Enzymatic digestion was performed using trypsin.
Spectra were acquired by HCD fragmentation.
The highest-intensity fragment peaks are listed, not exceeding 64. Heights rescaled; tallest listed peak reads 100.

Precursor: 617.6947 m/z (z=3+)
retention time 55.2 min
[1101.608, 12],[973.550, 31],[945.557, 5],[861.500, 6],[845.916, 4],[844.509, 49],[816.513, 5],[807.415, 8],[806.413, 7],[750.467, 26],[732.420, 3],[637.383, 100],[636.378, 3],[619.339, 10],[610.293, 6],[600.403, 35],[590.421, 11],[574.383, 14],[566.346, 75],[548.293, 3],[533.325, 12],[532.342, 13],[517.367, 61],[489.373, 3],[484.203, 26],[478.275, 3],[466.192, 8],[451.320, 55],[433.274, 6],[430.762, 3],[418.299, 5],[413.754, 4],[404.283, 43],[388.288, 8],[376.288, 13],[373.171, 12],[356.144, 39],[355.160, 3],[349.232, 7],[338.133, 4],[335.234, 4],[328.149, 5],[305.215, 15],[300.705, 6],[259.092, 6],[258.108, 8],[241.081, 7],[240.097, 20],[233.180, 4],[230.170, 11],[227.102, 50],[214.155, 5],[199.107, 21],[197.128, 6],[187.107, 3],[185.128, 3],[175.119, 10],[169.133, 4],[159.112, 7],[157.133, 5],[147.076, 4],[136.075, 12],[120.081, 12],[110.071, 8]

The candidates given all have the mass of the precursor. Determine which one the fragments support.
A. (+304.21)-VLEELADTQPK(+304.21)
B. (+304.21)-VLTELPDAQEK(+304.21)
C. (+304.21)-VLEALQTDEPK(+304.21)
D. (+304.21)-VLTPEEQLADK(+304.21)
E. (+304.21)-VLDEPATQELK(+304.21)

Option D: (+304.21)-VLTPEEQLADK(+304.21). The number of matched b and y ions is 3 for A, 3 for B, 3 for C, 9 for D and 3 for E.

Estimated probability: 99%
Ions assigned: internal-LA-CO at 157.133, internal-LA at 185.128, internal-TP at 199.107, internal-PE at 227.102, internal-EQ-H2O at 240.097, internal-EE-H2O at 241.081, internal-EQ at 258.108, internal-EE at 259.092, intact tag at 305.215, internal-TPE at 328.149, internal-PEE-H2O at 338.133, internal-PEE at 356.144, a1 at 376.288, b1 at 404.283, y5-H2O^2 at 430.762, y1 at 451.320, internal-PEEQ at 484.203, a2 at 489.373, b2 at 517.367, y2 at 566.346, a3 at 590.421, b3-H2O at 600.403, y3 at 637.383, y4 at 750.467, a5 at 816.513, b5 at 844.509, y5-NH3 at 861.500, a6 at 945.557, b6 at 973.550, b7 at 1101.608